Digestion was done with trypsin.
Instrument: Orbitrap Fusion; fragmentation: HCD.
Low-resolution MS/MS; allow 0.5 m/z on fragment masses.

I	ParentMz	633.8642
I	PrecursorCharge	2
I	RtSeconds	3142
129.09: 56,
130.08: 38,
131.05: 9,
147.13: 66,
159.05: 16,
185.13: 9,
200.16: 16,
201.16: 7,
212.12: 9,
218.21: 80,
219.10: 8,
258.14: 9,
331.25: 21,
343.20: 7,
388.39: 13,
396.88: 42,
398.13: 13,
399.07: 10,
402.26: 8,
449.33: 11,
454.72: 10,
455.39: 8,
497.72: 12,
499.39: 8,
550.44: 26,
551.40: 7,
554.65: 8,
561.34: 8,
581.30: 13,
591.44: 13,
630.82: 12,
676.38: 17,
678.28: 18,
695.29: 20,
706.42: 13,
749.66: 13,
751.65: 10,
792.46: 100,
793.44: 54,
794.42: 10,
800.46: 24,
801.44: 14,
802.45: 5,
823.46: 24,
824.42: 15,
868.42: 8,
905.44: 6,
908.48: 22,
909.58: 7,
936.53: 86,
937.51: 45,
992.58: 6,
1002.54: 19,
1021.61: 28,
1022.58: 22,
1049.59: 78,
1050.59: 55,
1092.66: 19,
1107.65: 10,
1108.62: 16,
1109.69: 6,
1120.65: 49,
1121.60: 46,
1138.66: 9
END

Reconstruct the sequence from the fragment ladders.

Neutral mass 1265.714 Da (precursor m/z 633.8642, 2+).

y-ion ladder, read starting at the C-terminus, from H2O plus a proton (19.018):
y1 147.13: +128.11 = K/Q
y2 218.21: +71.08 = A
y3 331.25: +113.04 = L/I
y5 591.44: +260.19 = perhaps E + M, or F + L/I, or L/I + M(+15.99), or P + Y (order unknown)
y6 706.42: +114.98 = D
y 1108.62: +402.20 = an unresolved gap
The whole peptide (MH+) lies 158.10 above the last y ion, matching perhaps A + S, or G + T (order unknown)

The b-ion series, read from the N-terminus, with a start of 1.007 (one proton):
b2 159.05: +158.04 = perhaps A + S, or G + T (order unknown)
b3 258.14: +99.09 = V
b5 561.34: +303.20 = perhaps F + R, or M(+15.99) + R (order unknown)
b6 676.38: +115.04 = D
b7 823.46: +147.08 = F
b8 936.53: +113.07 = L/I
b9 1049.59: +113.06 = L/I
b10 1120.65: +71.06 = A
End of the b ladder to MH+ - H2O: 128.06 = K/Q

These steps get as far as {158.04}V{303.20}DFLLA(K/Q), leaving the gaps open. Leu and Ile weigh the same, so both are written L.

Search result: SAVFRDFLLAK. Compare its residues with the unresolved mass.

158.04 Da is SA, whose residues add up to 158.069.
303.20 Da is FR, whose residues add up to 303.170.
Whole peptide: calculated 1265.713 Da, measured 1265.714.

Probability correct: 99%
Marked peaks:
- y1, 147.13
- y2, 218.21
- y3, 331.25
- y5, 591.44
- y6, 706.42
- y9, 1108.62
- b2, 159.05
- b3, 258.14
- b5, 561.34
- b6, 676.38
- b7, 823.46
- b8, 936.53
- b9, 1049.59
- b10, 1120.65
- y1-18, 129.09
- y2-18, 200.16
- y8-17, 992.58
- a8, 908.48
- a9, 1021.61
- a10, 1092.66
- b7 13C, 824.42
- b8 13C, 937.51
- b9 13C, 1050.59
- y9 13C, 1109.69